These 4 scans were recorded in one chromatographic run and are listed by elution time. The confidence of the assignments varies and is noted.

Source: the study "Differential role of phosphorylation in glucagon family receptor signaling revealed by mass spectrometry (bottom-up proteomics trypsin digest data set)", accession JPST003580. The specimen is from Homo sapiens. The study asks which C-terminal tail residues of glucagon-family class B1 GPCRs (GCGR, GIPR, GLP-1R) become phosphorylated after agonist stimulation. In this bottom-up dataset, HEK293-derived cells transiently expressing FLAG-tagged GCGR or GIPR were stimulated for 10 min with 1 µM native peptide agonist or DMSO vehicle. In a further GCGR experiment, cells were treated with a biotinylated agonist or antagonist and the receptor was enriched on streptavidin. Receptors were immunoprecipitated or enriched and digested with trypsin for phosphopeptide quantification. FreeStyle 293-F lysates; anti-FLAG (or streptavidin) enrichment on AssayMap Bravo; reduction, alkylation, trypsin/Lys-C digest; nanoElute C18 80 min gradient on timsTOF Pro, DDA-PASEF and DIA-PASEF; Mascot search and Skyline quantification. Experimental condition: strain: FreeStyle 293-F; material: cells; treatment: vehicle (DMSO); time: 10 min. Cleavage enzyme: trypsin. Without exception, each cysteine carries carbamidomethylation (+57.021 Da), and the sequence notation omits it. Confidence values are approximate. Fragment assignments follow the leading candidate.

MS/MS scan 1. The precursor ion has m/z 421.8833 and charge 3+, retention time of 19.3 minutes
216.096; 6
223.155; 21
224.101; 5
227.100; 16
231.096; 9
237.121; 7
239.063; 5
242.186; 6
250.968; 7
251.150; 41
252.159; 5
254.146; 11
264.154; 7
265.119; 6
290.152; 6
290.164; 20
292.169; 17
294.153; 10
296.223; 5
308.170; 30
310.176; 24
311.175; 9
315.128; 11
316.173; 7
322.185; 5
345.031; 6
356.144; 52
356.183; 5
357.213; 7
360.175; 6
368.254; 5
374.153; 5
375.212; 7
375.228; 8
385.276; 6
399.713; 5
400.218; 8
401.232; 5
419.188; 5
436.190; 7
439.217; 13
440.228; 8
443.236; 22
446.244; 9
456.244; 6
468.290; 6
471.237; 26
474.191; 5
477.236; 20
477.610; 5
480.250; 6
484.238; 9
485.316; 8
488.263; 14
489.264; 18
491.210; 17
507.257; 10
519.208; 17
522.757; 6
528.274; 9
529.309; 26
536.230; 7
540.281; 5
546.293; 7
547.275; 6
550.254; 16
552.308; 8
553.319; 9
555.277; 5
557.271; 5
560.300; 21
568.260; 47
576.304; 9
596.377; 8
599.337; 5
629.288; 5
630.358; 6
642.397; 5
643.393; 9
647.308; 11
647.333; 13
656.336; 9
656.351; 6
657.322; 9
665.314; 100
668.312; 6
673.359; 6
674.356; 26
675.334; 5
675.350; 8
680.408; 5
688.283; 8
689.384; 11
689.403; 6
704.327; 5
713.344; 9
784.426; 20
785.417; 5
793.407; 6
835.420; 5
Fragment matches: y_2 +YK = 310.176 | y_3 +E = 439.217 | y_4 +E = 568.260 | y_5 +P = 665.314 | y_6 +K = 793.407 | b_2 +HL = 251.150 | b_3 +G = 308.170 | b_4 +Y = 471.237 | y_4-18 = 550.254 | y_5-18 = 647.308 | y_9-17^2 = 555.277 | b_3-18 = 290.164 | a_2 = 223.155 | a_4 = 443.236 | internal PEE = 356.144 | internal KPEE = 484.238 | internal PEEY = 519.208
Suggested sequence: HLGYKPEEYK
P(correct): 0.99
Modified residues: none
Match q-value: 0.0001
Species: Homo sapiens

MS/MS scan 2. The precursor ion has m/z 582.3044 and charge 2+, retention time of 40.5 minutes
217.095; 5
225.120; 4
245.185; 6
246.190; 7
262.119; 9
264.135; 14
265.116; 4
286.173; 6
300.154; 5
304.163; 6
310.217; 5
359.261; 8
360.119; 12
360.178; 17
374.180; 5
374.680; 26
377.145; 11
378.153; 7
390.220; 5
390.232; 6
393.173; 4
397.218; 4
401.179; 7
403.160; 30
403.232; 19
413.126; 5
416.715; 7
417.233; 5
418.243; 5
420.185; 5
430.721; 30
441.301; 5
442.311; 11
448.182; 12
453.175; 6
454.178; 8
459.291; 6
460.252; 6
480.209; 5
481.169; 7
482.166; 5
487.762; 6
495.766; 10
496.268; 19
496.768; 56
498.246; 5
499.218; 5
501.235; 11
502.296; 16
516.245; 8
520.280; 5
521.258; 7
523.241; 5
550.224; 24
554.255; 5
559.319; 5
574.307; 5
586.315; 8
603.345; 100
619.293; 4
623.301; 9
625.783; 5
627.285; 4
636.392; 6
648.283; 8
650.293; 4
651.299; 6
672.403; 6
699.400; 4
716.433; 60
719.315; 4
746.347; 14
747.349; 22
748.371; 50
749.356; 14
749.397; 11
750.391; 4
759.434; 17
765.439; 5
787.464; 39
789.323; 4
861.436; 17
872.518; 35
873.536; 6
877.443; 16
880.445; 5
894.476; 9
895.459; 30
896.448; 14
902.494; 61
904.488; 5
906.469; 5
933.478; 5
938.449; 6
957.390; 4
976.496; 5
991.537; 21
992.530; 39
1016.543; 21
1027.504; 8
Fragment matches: y_2 +ER = 304.163 | y_3 +V = 403.232 | y_4 +V = 502.296 | y_5 +T = 603.345 | y_6 +L = 716.433 | y_7 +A = 787.464 | y_8 +D = 902.494 | y_9 +N = 1016.543 | b_2 +FN = 262.119 | b_3 +D = 377.145 | b_4 +A = 448.182 | y_5-17 = 586.315 | y_6-17 = 699.400 | b_3-17 = 360.119 | a_4 = 420.185 | internal DAL = 300.154
Suggested sequence: FNDALTVVER
P(correct): 0.99
Modified residues: none
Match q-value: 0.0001
Species: Homo sapiens

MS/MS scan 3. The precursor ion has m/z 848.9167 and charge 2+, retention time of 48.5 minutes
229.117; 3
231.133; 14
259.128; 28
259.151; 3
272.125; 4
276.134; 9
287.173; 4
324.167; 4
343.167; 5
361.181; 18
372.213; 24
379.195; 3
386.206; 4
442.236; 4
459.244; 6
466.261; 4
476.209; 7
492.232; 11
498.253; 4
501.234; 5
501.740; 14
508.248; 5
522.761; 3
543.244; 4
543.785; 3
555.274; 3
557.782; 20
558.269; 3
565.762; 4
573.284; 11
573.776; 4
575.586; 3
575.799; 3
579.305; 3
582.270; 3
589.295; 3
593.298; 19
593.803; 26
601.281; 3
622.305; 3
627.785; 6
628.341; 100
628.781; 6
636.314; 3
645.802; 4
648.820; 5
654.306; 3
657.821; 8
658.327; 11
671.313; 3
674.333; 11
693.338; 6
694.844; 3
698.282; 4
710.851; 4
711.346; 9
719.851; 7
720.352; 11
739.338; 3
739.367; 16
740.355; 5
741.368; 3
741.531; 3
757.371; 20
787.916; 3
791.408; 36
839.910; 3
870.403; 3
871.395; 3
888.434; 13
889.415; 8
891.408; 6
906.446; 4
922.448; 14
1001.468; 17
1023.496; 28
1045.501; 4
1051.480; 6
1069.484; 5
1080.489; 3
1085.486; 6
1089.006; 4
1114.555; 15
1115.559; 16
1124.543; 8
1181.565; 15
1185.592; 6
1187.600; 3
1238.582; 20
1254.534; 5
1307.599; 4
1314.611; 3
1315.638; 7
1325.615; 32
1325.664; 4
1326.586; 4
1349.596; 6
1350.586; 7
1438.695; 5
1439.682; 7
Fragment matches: y_3 +FHR = 459.244 | y_5 +GG = 573.284 | y_7 +FA = 791.408 | b_6 = 720.352 | b_7 +W = 906.446 | b_9 +FA = 1124.543 | b_10 +G = 1181.565 | b_11 +G = 1238.582 | b_12^2 +F = 693.338 | b_7-18 = 888.434 | b_7-17 = 889.415 | b_10-18^2 = 582.270 | parent-18^2 = 839.910
Suggested sequence: AIMRTM[+15.9949]WFAGGFHR
P(correct): 0.50
Close rivals: AIM[+15.9949]RTMWFAGGFHR (0.40)
Species: Homo sapiens

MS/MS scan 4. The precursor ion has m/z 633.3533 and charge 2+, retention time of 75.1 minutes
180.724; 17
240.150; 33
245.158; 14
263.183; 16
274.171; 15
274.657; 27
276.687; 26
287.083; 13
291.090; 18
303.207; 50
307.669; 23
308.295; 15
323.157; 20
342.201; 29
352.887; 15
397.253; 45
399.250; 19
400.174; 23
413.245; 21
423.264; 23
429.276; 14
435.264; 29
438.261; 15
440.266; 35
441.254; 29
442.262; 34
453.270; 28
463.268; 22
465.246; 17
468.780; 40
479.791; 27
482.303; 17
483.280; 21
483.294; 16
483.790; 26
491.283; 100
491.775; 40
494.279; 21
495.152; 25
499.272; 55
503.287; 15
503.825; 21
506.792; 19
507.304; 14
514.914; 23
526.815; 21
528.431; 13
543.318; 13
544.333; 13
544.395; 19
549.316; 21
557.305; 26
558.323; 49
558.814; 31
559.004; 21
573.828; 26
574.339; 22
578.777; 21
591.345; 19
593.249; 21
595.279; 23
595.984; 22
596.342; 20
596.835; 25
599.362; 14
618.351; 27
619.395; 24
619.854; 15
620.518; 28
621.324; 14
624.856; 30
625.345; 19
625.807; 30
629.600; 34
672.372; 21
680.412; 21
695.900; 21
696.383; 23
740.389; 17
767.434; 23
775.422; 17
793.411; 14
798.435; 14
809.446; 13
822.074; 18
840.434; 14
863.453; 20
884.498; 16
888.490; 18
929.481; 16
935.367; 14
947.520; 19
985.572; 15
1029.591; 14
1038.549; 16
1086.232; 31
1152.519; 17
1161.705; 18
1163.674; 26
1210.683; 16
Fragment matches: none
Suggested sequence: no peptide assigned